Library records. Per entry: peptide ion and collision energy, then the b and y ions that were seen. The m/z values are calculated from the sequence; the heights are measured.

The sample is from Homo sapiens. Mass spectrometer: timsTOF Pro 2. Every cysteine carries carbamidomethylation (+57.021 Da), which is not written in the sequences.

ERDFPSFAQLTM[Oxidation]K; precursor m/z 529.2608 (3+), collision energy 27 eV
294.148 60 y2
395.196 81 y3
427.726 84 y7²⁺
475.722 18 b8²⁺
508.280 100 y4
539.751 79 b9²⁺
548.246 80 b4
636.339 79 y5
707.376 53 y6
732.331 51 b6
854.444 61 y7
879.400 36 b7
950.437 75 b8

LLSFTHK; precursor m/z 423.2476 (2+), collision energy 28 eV
227.175 35 b2
284.172 40 y2
385.219 29 y3
532.288 22 y4
619.320 100 y5
699.382 35 b6
732.404 42 y6

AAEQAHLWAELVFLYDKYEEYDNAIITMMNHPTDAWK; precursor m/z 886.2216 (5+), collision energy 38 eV
272.124 70 b3
310.656 10 y5²⁺
610.807 95 b11²⁺
666.297 98 y11²⁺
717.357 79 y6
722.839 82 y12²⁺
779.381 100 y13²⁺
854.416 66 y7
1010.966 10 y17²⁺
1107.522 33 b10
1220.606 71 b11
1400.151 10 b23²⁺
1444.671 10 y12

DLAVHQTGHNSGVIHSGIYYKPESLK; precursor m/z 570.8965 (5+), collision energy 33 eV
287.166 55 y5²⁺
347.229 48 y3
399.224 35 b4
476.271 59 y4
514.277 39 y8²⁺
536.283 22 b5
537.260 33 b10²⁺
573.324 45 y5
599.329 55 y10²⁺
609.286 57 b12²⁺
642.845 33 y11²⁺
658.821 100 b13²⁺
664.341 27 b6
701.419 26 y6
711.375 37 y12²⁺
715.363 10 b14²⁺
822.410 24 b8
827.408 53 b16²⁺
845.962 34 y15²⁺
864.483 34 y7
889.478 50 y16²⁺
912.461 33 b18²⁺
946.499 41 y17²⁺
1284.683 10 y11
1633.895 4 y14

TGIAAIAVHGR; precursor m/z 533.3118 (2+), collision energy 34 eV
232.140 34 y2
369.199 25 y3
414.235 34 b5
468.268 19 y4
539.305 21 y5
652.389 18 y6
723.426 100 y7
794.463 62 y8

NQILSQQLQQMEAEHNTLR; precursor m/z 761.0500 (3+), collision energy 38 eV
243.109 25 b2
288.203 33 y2
356.193 94 b3
389.251 41 y3
420.720 30 y7²⁺
469.277 56 b4
485.241 3 y8²⁺
503.294 40 y4
550.761 31 y9²⁺
556.309 29 b5
614.791 39 y10²⁺
640.353 66 y5
678.820 26 y11²⁺
684.367 39 b6
735.362 72 y12²⁺
769.395 3 y6
799.391 40 y13²⁺
812.426 23 b7
840.432 46 y7
863.420 44 y14²⁺
906.937 63 y15²⁺
925.510 11 b8
946.950 25 b16²⁺
963.479 100 y16²⁺
969.475 23 y8
1020.021 35 y17²⁺
1053.569 24 b9
1100.515 31 y9
1181.627 28 b10
1228.574 42 y10
1312.668 11 b11
1356.632 27 y11
1469.717 17 y12
1597.775 18 y13